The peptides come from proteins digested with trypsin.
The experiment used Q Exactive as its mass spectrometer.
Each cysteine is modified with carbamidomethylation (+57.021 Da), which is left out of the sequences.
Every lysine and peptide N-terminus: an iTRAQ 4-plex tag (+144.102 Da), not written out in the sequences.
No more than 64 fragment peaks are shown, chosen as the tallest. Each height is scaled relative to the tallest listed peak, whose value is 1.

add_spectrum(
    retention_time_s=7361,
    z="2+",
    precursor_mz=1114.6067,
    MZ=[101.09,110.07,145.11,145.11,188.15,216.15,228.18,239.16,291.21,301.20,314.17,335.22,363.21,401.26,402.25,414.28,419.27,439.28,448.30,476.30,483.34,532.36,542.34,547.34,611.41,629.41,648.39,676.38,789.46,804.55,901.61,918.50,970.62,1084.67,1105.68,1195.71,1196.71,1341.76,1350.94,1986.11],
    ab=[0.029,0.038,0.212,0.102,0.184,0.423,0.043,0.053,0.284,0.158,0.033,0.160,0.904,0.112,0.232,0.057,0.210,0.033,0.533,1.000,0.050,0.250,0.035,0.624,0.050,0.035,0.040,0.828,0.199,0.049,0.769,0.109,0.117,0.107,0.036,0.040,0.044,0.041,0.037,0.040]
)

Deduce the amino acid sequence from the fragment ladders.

Charge 2+ and m/z 1114.6067 put the neutral mass of the precursor at 2227.199 Da.

Reading the y ions from the C-terminus, with water plus a proton (19.018) as the start:
y1 291.21: +272.19 = K(+144.10)
y2 419.27: +128.06 = Q
y3 532.36: +113.09 = L/I
y4 804.55: +272.19 = K(+144.10)
y5 901.61: +97.06 = P
Delta mass, final y ion to intact peptide (MH+): 1326.60 = a stretch that the mass alone does not identify

Take a proton (1.007) as the start and read the b series from the N-terminus:
b1 216.15: +215.14 = A with the terminal +144.10
b2 363.21: +147.06 = F
b3 476.30: +113.09 = L/I
b4 547.34: +71.04 = A
b5 676.38: +129.04 = E
b6 789.46: +113.08 = L/I
b7 918.50: +129.04 = E

From b 918.50, y 901.61 and the neutral mass: 409.10 = a stretch that the mass alone does not identify

So far the sequence reads AFLAELE<409.10>PKLQK, with masses in place of the unread parts. I and L are not distinguished.

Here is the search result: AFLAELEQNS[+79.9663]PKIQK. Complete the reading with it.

- QNS[+79.9663]: calculated 409.100, observed 409.10
The peptide's calculated mass is 2227.198 Da.

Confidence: 99%
Explained peaks: intact tag = 145.11, a1 = 188.15, b1 = 216.15, y1 = 291.21, internal-LAE = 314.17, a2 = 335.22, b2 = 363.21, y2-H2O = 401.26, y2-NH3 = 402.25, y2 = 419.27, a3 = 448.30, b3 = 476.30, internal-PKI = 483.34, y3 = 532.36, b4 = 547.34, a5 = 648.39, b5 = 676.38, b6 = 789.46, y4 = 804.55, y5 = 901.61, b7 = 918.50, y6-H3PO4 = 970.62, y7-H3PO4 = 1084.67, y9-H3PO4 = 1341.76